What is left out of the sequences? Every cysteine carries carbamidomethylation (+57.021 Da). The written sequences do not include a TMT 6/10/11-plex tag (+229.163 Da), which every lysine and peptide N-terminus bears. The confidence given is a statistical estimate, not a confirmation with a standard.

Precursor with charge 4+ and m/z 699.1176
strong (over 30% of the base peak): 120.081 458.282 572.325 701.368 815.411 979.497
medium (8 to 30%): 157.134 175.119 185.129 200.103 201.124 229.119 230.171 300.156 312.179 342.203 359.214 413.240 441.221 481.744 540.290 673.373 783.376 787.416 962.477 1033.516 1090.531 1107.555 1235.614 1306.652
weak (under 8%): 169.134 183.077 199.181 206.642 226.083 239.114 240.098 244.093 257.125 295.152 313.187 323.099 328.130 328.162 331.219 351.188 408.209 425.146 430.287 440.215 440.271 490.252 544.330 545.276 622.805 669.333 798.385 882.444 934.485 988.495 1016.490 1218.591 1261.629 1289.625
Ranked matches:
1. EVNENFAIDLIAQQPVNEVEHR [very high, 99%]
Modifications: only the fixed ones | Explained intensity: 93% | Protein: NADH dehydrogenase [ubiquinone] iron-sulfur protein 6, mitochondrial (Ndufs6, P52503) | Taxon: Mus musculus | Precursor neutral mass: 2792.441 Da
Peak labels: 120.08: imm(F), 157.13: internal AI-CO, 175.12: y1, 185.13: internal AI, 200.10: internal AQ, 201.12: internal ID-CO, 226.08: internal NE-H2O, 229.12: internal ID, 230.17: cleaved tag, 244.09: internal NE, 257.13: internal QQ, 295.15: y2-NH3, 300.16: internal AID, 312.18: y2, 313.19: internal IAQ, 328.16: internal AQQ, 331.22: a1, 342.20: internal IDL, 359.21: b1, 413.24: internal AIDL, 430.29: a2, 440.22: internal PVNE, 440.27: b2-H2O, 441.22: y3, 458.28: b2, 481.74: y8-NH3++, 490.25: y8++, 540.29: y4, 544.33: a3, 545.28: y9-H2O++, 572.33: b3, 669.33: y5, 673.37: a4, 701.37: b4, 783.38: y6, 787.42: a5, 798.39: b5-NH3, 815.41: b5, 882.44: y7, 934.49: a6, 962.48: b6, 979.50: y8, 1016.49: b7-NH3, 1033.52: b7, 1090.53: y9-NH3, 1107.56: y9, 1218.59: y10-NH3, 1235.61: y10, 1261.63: b9, 1289.63: y11-NH3, 1306.65: y11

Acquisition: Material from Mus musculus was analysed. Sample details: material: spinal cord, Triton X-100 insoluble fraction; extract: 0.5% Triton X-100 insoluble fraction. Digestion enzyme: trypsin. Acquisition was done on Orbitrap Fusion Lumos.